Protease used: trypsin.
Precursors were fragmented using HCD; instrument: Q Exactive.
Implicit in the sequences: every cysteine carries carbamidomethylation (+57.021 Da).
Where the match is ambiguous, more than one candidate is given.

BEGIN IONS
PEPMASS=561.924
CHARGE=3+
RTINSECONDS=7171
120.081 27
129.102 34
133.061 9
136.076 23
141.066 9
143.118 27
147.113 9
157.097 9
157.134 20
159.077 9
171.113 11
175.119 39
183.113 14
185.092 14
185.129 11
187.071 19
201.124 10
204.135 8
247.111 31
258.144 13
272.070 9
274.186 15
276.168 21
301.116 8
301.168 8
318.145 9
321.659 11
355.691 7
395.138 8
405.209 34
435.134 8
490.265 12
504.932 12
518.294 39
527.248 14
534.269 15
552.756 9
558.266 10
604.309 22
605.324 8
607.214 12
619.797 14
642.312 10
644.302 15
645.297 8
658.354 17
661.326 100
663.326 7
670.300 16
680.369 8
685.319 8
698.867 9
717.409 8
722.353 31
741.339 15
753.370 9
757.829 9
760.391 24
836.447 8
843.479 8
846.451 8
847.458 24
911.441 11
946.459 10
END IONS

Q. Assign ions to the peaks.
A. y1 (175.119) | y2 (274.186) | y4 (490.265) | y5 (604.309) | y6 (661.326) | y7 (760.391) | y9 (946.459) | y6-NH3 (644.302) | b2-H2O (272.070) | b3-H2O (435.134) | b5-H2O (607.214) | CYA internal (395.138) | immonium Y (136.076)

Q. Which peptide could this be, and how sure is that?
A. ECYATLGEVGNSEVR
Assignment confidence: 99%